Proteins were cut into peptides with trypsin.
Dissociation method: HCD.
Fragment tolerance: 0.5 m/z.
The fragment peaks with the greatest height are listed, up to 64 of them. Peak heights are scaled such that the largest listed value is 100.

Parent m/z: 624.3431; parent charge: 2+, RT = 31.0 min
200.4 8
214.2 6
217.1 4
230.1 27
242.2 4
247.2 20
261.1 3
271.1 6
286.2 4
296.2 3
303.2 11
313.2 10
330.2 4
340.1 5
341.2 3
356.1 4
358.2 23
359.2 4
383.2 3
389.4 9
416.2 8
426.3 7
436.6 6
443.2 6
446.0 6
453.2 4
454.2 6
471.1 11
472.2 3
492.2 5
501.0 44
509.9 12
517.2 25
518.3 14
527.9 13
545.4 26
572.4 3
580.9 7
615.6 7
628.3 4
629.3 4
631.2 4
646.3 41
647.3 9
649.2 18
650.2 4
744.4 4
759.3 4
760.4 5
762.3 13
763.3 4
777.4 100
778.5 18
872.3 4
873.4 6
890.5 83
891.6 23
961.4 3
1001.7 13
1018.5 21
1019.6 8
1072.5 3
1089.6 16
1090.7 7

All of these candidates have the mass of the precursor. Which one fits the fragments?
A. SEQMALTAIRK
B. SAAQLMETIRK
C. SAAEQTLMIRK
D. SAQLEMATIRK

(B)
Series b and y, matched ions: 4 for A, 16 for B, 9 for C and 7 for D.

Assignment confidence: high
Explained peaks: 303.2: y2 +RK; 416.2: y3 +I; 517.2: y4 +T; 646.3: y5 +E; 777.4: y6 +M; 389.4: y6 2+; 890.5: y7 +L; 1018.5: y8 +Q; 509.9: y8 2+; 1089.6: y9 +A; 545.4: y9 2+; 580.9: y10 2+ +A; 230.1: b3 +SAA; 358.2: b4 +Q; 471.1: b5 +L; 286.2: y2-NH3; 628.3: y5-H2O; 629.3: y5-NH3; 760.4: y6-NH3; 873.4: y7-NH3; 501.0: y8-H2O 2+; 340.1: b4-H2O; 453.2: b5-H2O; 454.2: b5-NH3; 330.2: a4; 359.2: b4 isotope; 472.2: b5 isotope; 647.3: y5 isotope; 778.5: y6 isotope; 891.6: y7 isotope; 1019.6: y8 isotope; 1090.7: y9 isotope